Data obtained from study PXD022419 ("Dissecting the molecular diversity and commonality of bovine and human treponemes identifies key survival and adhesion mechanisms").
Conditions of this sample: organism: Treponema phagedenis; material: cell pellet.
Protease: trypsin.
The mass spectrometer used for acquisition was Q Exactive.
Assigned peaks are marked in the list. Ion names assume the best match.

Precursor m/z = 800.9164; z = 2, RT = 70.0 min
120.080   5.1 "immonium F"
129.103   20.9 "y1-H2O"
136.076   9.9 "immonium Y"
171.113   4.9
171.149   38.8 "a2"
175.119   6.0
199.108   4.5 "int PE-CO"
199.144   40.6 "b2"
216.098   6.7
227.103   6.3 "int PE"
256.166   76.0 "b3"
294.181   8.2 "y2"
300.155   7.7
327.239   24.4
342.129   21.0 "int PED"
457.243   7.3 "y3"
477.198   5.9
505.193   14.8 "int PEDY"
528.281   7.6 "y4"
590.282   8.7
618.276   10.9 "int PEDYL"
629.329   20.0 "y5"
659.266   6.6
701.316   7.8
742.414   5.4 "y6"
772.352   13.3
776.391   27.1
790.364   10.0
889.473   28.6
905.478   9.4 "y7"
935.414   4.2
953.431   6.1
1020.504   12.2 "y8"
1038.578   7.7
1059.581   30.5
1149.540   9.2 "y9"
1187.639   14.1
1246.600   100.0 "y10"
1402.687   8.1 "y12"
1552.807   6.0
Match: VVGVPEDYLTAYFK - 99%
Monoisotopic mass: 1599.8185 Da
Precursor error: -0.1 ppm
Matched intensity: 66%
Cleavages seen: 11 of 13
Source protein: protein-glutamate O-methyltransferase (cheR, A0A0B7GS86)
Protein positions: 161-174
Observed mass: 1599.818 Da